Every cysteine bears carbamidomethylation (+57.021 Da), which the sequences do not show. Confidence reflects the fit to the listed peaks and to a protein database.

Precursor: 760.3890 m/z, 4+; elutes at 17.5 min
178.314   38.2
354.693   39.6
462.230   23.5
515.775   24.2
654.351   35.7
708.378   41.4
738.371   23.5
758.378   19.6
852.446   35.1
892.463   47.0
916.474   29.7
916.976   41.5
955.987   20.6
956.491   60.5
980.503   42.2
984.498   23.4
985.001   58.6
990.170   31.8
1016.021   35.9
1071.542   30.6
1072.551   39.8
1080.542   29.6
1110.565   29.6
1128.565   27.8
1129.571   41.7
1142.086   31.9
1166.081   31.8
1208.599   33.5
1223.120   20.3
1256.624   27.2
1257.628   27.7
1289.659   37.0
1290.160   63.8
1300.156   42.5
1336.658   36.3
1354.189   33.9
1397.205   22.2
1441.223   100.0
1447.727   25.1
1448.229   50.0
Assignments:
- y7, 708.378
- y7 2+, 354.693
- y10 2+, 515.775
- y21 2+, 1072.551
- z11, 1071.542
- z12, 1128.565
- z13, 1256.624
- z17 2+, 852.446
- z18 2+, 916.474
- z19 2+, 980.503
- z20 2+, 1016.021
- z26 2+, 1289.659
- z28 2+, 1397.205
- z29 2+, 1447.727
- b14 2+, 738.371
- b23 2+, 1166.081
- c4, 462.230
- c7, 758.378
- c11, 1080.542
- c12, 1208.599
- c13, 1336.658
- c17 2+, 892.463
- c18 2+, 956.491
- c19 2+, 985.001
- c22 2+, 1110.565
- c24 2+, 1223.120
- c26 2+, 1300.156
- c29 2+, 1441.223
- z12+H, 1129.571
- z13+H, 1257.628
- z18 2+ isotope, 916.976
- z26 2+ isotope, 1290.160
- z29 2+ isotope, 1448.229
Top candidate: QTSQQPAGPPAQQRPPPQGGPPQPGPGPQR
Match probability: 99%
PTMs: none | Monoisotopic mass: 3037.5231 Da | Mass error: +1.3 ppm | Explained intensity: 85% | Cleavages seen: 19 of 29 | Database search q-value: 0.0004 | Protein's organism: Homo sapiens | Neutral mass: 3037.527 Da | Residues the ladder does not order: S3-Q4, Q5-A7, G8-P9, G25-P26, G27-Q29

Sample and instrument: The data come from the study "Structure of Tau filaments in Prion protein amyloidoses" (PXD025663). The sample was prepared from Homo sapiens. Sarkosyl-insoluble Tau from frontal cortex grey matter; urea denaturation, TCEP/chloroacetamide, trypsin/Lys-C digestion, Sep-Pak cleanup; 90 min nanoLC on 25 cm EasySpray C18, Orbitrap Fusion Lumos DDA with CID or EThcD/HCD decision tree. The sample: material: frontal cortex; clinical group: Alzheimer disease; extract: sarkosyl-insoluble Tau fraction. Proteolytic enzyme: trypsin. Run on Orbitrap Fusion Lumos, fragmented with EThcD.